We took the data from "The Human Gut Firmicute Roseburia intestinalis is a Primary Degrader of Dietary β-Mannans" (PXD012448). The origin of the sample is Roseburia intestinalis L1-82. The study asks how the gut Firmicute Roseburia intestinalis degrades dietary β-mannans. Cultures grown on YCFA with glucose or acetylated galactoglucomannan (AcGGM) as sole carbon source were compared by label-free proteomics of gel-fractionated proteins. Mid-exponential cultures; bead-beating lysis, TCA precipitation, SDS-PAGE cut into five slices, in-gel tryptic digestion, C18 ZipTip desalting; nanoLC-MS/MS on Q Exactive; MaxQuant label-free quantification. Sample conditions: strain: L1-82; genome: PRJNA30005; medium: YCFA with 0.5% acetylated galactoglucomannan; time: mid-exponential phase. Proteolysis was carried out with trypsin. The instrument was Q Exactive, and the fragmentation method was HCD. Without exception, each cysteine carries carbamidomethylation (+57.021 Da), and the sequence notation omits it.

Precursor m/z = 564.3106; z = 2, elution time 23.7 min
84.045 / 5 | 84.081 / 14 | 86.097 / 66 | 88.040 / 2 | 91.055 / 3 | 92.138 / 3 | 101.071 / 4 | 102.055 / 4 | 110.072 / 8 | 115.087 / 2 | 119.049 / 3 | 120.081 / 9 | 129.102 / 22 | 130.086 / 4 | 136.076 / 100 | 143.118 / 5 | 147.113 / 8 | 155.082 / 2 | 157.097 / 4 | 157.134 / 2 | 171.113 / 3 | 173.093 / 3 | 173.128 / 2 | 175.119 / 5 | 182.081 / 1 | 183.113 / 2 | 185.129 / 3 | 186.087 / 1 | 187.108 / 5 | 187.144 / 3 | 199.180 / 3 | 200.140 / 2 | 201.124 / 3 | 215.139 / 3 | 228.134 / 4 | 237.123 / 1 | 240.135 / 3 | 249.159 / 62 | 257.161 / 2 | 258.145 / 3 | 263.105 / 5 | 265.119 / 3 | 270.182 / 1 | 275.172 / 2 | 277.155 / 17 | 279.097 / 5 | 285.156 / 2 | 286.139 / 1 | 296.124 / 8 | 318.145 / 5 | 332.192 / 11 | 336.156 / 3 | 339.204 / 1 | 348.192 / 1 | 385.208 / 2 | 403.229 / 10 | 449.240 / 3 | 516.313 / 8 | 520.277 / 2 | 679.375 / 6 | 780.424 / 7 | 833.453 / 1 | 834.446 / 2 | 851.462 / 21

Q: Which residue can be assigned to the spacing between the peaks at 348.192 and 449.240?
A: Gap of 101.048 observed, consistent with residue mass 101.048 for threonine (T).

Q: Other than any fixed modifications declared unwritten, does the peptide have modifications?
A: None.

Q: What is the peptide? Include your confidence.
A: YLATYLAGQK (99%)

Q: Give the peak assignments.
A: Q-NH3 immonium at 84.045; K-NH3 immonium at 84.081; L/I immonium at 86.097; Q immonium at 101.071; y1-H2O at 129.102; y1-NH3 at 130.086; Y immonium at 136.076; y1 at 147.113; internal AT-H2O at 155.082; internal LA-CO at 157.134; internal AT at 173.093; internal LA at 185.129; internal GQ at 186.087; internal TY-CO at 237.123; a2 at 249.159; y2-H2O at 257.161; y2-NH3 at 258.145; internal TY at 265.119; y2 at 275.172; b2 at 277.155; internal ATY-H2O at 318.145; y3 at 332.192; internal ATY at 336.156; b3 at 348.192; y4 at 403.229; b4 at 449.240; y5 at 516.313; y6 at 679.375; y7 at 780.424; y8-H2O at 833.453; y8 at 851.462

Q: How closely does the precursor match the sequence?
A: Theory gives m/z 564.3084; the error is then +3.9 ppm.

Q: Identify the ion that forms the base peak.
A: The m/z 136.076 peak is Y immonium, meaning the immonium ion of tyrosine.

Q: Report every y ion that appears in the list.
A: y1, y2, y3, y4, y5, y6, y7 and y8.

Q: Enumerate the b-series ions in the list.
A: b2, b3 and b4.